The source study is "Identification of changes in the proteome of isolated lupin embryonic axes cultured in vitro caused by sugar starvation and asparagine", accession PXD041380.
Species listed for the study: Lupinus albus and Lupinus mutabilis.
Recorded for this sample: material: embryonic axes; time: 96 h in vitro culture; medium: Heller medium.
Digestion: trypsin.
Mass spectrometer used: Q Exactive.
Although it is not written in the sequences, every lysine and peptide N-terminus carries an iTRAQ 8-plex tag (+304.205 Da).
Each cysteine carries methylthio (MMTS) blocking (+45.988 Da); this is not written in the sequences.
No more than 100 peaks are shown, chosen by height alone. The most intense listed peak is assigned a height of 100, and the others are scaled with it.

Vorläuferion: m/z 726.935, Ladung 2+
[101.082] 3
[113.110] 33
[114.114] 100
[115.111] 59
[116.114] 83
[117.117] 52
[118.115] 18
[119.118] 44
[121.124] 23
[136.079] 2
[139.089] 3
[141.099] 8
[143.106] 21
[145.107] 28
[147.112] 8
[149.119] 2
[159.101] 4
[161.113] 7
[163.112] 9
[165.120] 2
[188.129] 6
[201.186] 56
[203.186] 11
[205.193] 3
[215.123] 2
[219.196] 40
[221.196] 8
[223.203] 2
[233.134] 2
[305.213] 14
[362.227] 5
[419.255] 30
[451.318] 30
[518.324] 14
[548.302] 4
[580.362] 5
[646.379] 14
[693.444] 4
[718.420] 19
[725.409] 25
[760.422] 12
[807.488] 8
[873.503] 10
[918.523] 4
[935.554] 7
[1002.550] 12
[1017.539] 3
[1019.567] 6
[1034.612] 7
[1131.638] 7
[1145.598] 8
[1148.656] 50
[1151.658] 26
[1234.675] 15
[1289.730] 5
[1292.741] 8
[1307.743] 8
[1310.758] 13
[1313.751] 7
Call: NVQNLEK
Probability correct: 0.99
Competing matches: -
PTMs: only the fixed ones
Molecular formula: C49[13C]14H109N17[15N]2O19
Theoretical neutral mass: 1451.8558 Da
Share of listed intensity explained: 57%
Bond coverage: 6 of 6
Precursor neutral mass: 1451.855 Da
Ion assignments: 114.114 (tag reporter), 116.114 (tag reporter), 115.111 (tag reporter), 117.117 (tag reporter), 119.118 (tag reporter), 113.110 (tag reporter), 419.255 (b1+), 451.318 (y1+), 718.420 (precursor-NH3++), 118.115 (tag reporter), 518.324 (b2+), 646.379 (b3+), 305.213 (intact tag), 1002.550 (b6+), 760.422 (b4+), 873.503 (b5+), 807.488 (y4+), 1034.612 (y6+), 935.554 (y5+), 580.362 (y2+), 693.444 (y3+), 918.523 (y5-NH3+)